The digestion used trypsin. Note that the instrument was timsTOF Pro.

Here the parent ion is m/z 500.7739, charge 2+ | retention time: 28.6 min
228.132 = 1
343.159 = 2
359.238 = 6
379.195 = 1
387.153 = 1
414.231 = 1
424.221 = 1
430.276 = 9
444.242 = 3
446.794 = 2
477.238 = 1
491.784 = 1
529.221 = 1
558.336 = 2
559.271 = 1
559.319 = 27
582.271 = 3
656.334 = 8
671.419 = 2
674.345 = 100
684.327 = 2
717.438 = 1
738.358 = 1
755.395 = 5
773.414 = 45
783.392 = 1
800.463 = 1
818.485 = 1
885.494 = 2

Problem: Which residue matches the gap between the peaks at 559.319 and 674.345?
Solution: The interval measures 115.026 and matches aspartate (D), residue mass 115.027.

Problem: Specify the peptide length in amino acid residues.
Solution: 10 residues long.

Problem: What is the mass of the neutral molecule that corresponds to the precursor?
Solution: First m/z − 1.00728, then × 2: 999.533 Da.

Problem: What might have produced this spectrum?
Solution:
- GGLVDEAALR, probability 99%

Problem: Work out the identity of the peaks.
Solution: 228.132: b3; 359.238: y3; 387.153: DEAA internal; 424.221: b5-H2O; 430.276: y4; 559.319: y5; 656.334: y6-H2O; 674.345: y6; 755.395: y7-H2O; 773.414: y7

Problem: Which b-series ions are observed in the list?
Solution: b3.

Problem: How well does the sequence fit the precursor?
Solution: theoretical_mz=500.7747; error=-1.7 ppm.